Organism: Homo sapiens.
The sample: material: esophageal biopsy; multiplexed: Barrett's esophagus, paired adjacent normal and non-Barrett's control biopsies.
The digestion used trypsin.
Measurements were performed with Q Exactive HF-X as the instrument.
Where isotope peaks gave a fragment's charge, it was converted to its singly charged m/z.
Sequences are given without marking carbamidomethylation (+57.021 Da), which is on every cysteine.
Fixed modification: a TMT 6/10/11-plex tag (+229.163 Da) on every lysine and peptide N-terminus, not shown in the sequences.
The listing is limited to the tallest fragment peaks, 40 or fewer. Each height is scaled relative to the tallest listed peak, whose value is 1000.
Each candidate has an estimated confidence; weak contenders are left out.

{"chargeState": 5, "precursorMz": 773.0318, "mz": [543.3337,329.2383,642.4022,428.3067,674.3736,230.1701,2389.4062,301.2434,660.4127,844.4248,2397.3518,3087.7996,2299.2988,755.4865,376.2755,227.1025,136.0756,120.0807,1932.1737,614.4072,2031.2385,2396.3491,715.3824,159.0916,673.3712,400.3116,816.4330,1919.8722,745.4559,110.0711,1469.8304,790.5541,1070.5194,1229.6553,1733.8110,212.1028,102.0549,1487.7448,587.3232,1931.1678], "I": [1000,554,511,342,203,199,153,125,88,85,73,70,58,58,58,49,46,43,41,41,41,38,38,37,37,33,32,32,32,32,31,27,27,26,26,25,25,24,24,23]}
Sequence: VEEQEPELTSTPNFVVEVIKNDDGKK
Confidence: probable
Alternatives: none
Mods: only the fixed ones; Chemical formula: C160[13C]16H286N36[15N]4O55; Monoisotopic mass: 3860.1230 Da; Cleavages seen: 10 of 25; Protein match: Complement component 1 Q subcomponent-binding protein, mitochondrial (C1QBP, Q07021); Location: 155-180; Stretches of unproven order: P6-E7, L8-T11, P12-F14, V16-D23, G24-K25
Interpreted peaks:
102.0549 imm E
120.0807 imm F
230.1701 whole tag
301.2434 a1
329.2383 b1
376.2755 y1
587.3232 b3
715.3824 b4
790.5541 y3
816.4330 a5
844.4248 b5
1070.5194 b7
1932.1737 y11
2031.2385 y12
2389.4062 y15